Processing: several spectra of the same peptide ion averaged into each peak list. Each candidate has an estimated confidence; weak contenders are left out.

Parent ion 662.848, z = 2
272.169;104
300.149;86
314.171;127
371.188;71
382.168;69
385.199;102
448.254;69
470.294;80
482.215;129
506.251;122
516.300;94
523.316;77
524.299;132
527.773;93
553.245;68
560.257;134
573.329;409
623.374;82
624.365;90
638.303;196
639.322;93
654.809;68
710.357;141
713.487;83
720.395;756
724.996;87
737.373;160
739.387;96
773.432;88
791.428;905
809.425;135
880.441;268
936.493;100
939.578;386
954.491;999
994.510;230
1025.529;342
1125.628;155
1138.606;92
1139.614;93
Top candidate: GELAYAFGDLLR
Confidence: 0.99
Mods: none | Monoisotopic mass: 1323.6823 Da | Intensity explained: 56%
Fragment ions:
954.491,y8
791.428,y7
720.395,y6
573.329,y5
1025.529,y9
314.171,int. ELA
936.493,y8-H2O
516.300,y4
1139.614,y10 isotope
1138.606,y10
773.432,y7-H2O
300.149,b3
371.188,b4
382.168,int. YAF

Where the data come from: The sample was taken from Zea mays. Precursor fragmentation: CID.